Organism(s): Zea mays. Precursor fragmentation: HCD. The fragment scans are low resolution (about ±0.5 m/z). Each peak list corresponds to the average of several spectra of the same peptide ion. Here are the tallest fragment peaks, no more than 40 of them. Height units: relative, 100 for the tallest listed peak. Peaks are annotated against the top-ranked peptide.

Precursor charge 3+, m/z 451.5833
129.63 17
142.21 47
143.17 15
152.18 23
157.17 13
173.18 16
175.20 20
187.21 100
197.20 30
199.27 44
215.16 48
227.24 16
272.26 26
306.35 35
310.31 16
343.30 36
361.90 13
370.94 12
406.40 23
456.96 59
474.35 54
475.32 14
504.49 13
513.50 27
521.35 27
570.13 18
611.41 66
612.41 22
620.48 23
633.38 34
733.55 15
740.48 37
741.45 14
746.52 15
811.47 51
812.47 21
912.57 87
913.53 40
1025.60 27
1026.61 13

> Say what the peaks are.
175.20 is y1 | 272.26 is y2 | 343.30 is y3 | 474.35 is y4 | 611.41 is y5 | 306.35 is y5^2 | 740.48 is y6 | 370.94 is y6^2 | 811.47 is y7 | 406.40 is y7^2 | 912.57 is y8 | 456.96 is y8^2 | 1025.60 is y9 | 513.50 is y9^2 | 570.13 is y10^2 | 620.48 is y11^2 | 215.16 is b2 | 157.17 is y1-H2O | 361.90 is y6-H2O^2 | 504.49 is y9-H2O^2 | 197.20 is b2-H2O | 310.31 is b3-H2O | 187.21 is a2 | 475.32 is y4 M+1 | 612.41 is y5 M+1 | 741.45 is y6 M+1 | 812.47 is y7 M+1 | 913.53 is y8 M+1 | 1026.61 is y9 M+1

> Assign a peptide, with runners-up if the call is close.
LTLLTAEHMAPR (confidence 99%)

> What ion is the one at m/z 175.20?
The peak at m/z 175.20 comes from y1, that is, the last residue (R), charge 1+.

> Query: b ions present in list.
b2.

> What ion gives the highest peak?
The ion a2 accounts for m/z 187.21: the first 2 residues (LT), charge 1+, minus CO.